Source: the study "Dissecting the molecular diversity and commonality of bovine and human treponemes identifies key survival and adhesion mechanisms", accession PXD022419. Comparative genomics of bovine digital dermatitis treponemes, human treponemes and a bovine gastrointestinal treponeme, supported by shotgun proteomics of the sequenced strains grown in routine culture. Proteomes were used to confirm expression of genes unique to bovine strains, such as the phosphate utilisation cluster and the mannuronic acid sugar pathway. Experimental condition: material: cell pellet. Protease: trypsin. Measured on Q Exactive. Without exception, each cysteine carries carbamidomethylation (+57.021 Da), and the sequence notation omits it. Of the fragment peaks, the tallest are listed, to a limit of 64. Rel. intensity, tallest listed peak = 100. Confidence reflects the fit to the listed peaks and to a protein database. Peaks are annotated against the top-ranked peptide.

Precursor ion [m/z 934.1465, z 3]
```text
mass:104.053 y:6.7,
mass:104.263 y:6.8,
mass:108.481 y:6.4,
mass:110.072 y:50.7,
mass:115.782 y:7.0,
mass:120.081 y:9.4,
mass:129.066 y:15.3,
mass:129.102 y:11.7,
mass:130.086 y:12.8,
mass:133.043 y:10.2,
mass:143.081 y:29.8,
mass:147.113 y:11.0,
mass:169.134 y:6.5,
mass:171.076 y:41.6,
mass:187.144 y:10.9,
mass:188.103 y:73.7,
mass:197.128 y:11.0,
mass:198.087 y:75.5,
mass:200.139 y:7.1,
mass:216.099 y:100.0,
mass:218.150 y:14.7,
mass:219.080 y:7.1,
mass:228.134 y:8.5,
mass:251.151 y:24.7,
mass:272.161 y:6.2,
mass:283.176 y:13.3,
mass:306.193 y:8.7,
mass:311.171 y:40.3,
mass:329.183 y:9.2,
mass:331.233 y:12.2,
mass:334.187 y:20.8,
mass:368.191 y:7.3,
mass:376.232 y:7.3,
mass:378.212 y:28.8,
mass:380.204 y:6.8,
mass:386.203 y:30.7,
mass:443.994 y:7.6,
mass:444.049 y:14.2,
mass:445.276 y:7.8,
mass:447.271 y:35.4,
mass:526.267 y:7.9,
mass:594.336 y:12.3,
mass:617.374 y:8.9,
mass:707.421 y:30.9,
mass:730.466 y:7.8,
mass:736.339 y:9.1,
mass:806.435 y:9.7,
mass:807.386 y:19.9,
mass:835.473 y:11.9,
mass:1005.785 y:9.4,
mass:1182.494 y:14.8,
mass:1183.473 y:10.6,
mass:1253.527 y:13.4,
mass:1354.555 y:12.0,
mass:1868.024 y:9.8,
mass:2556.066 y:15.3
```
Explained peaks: 104.053 immonium M; 110.072 immonium H; 120.081 immonium F; 129.102 y1-H2O+; 130.086 y1-NH3+; 133.043 immonium C(cam); 147.113 y1+; 169.134 int. PV-CO; 188.103 a2+; 197.128 int. PV; 198.087 b2-H2O+; 200.139 y2-H2O+; 216.099 b2+; 218.150 y2+; 228.134 int. NL; 251.151 int. HL; 272.161 int. TIG; 311.171 b3-H2O+; 329.183 b3+; 331.233 y3+; 334.187 int. PVH; 368.191 b4-H2O+; 386.203 b4+; 445.276 y4+; 447.271 int. LPVH; 594.336 int. PVHLF; 707.421 int. PVHLFL; 736.339 y6+; 807.386 y7+; 1182.494 y10+; 1253.527 y11+; 1354.555 y12+
Top candidate: NTIGILPVHLFLQTADMEACMNLAK, 99%
Calculated mass: 2799.4122 Da
Precursor error: +2.0 ppm
Explained intensity: 70%
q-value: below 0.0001
Precursor neutral mass: 2799.418 Da